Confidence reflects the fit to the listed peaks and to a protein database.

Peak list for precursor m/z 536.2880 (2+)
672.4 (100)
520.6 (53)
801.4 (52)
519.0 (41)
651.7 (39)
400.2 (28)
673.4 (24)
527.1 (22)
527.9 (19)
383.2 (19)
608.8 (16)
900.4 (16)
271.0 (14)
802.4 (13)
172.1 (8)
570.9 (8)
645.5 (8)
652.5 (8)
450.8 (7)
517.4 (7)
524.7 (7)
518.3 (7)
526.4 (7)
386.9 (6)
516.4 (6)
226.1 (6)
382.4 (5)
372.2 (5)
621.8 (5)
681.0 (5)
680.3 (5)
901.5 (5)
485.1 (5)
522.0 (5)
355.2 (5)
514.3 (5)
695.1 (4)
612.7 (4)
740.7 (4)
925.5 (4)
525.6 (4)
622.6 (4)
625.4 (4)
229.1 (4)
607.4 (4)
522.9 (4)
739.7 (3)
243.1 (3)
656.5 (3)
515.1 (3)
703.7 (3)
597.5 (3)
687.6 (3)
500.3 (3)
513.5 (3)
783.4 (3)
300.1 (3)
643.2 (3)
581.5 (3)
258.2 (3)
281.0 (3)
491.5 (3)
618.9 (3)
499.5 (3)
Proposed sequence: GNVEPDTVLK - 0.99
PTMs: none
Formula: C46H78N12O17
Monoisotopic mass: 1070.5608 Da
Explained intensity: 46%
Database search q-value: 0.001
Taxon: Pisum sativum
Measured neutral mass: 1070.561 Da
Stretches of unproven order: G1-N2, P5-L9
Identified fragments: y6 at 672.4, y7 at 801.4, b4 at 400.2, y6 13C at 673.4, parent-H2O²⁺ at 527.1, b4-NH3 at 383.2, y8 at 900.4, b3 at 271.0, y7 13C at 802.4, b2 at 172.1, a4 at 372.2, y8 13C at 901.5, b9 at 925.5, y7-H2O at 783.4

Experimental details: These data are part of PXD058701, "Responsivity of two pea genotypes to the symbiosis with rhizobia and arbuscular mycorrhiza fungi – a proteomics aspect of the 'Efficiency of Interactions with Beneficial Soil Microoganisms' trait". Sample from Lathyrus oleraceus. The sample: strain: k-3358 (low responsive); material: root; treatment: non-inoculated control; time: 4 weeks growth; medium: non-sterile soil. The proteins had been digested by trypsin. The fragmentation method was CID, and the measurements were made on LTQ Orbitrap. Fragment masses are of low resolution, good to about 0.5 m/z.